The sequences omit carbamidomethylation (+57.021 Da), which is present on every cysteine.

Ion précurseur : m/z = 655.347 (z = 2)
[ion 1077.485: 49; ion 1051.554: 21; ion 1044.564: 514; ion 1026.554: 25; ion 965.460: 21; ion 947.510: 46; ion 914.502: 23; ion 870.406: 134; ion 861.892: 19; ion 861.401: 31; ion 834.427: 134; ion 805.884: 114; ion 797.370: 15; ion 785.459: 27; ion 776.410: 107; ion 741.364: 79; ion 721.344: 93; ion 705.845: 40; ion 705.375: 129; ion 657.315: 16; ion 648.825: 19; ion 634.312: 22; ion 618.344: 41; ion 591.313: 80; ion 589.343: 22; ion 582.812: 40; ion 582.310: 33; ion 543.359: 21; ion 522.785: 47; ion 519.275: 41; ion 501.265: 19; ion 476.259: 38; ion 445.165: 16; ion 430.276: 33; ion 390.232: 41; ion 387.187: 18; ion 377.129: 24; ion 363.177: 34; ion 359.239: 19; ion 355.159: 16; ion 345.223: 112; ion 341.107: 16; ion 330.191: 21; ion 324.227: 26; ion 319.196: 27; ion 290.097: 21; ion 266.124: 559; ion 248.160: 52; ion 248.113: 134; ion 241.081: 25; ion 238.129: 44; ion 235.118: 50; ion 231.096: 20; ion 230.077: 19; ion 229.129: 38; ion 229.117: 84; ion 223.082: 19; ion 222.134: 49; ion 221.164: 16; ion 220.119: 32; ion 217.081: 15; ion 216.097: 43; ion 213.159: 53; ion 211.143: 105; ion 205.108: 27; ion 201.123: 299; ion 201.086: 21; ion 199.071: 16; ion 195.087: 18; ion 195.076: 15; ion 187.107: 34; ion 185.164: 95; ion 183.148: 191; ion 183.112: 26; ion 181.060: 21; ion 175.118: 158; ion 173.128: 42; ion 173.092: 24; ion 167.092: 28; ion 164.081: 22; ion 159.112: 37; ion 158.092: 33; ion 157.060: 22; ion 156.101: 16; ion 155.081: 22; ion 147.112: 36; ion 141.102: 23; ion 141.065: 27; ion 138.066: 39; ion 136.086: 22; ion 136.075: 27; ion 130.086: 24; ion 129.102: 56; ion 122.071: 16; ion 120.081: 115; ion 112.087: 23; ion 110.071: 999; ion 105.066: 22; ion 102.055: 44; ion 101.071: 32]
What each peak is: 175.118 -> y1; 345.223 -> y3; 634.312 -> y6; 721.344 -> y7; 834.427 -> y8; 947.510 -> y9; 1044.564 -> y10; 522.785 -> y10 2+; 591.313 -> y11 2+; 266.124 -> b3; 363.177 -> b4; 476.259 -> b5; 589.343 -> b6; 965.460 -> b10; 158.092 -> y1-NH3; 229.129 -> y2-NH3; 1026.554 -> y10-H2O; 582.310 -> y11-H2O 2+; 248.113 -> b3-H2O; 101.071 -> a2; 238.129 -> a3; 167.092 -> GH-CO internal; 173.128 -> LS-CO internal; 183.112 -> LS-H2O internal; 183.148 -> PI-CO internal; 195.087 -> GH internal; 201.123 -> LS internal; 211.143 -> PI internal; 235.118 -> HP internal; 290.097 -> SSD internal; 324.227 -> PIL internal; 377.129 -> SSSD internal; 110.071 -> imm. H; 112.087 -> imm. R-NH3; 582.812 -> y11-H2O 2+ M+1
Ranked matches:
1) AGHPILSSSDVAR, probability 0.99
Mods: none; Explained intensity: 63%; Bond coverage: 8 of 12; Source protein: Fatty acid synthase (Bm2014, A0A4E9F532); Residues: 1200-1212; Precursor neutral mass: 1308.679 Da

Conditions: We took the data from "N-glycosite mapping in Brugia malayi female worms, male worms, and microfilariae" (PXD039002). Organism of origin: Brugia malayi. Recorded for this sample: material: whole worms; time: adult male; treatment: PNGase F deglycosylation in 18O water; extract: total tryptic peptides (no enrichment). Cleaved with trypsin. Instrument used: Q Exactive.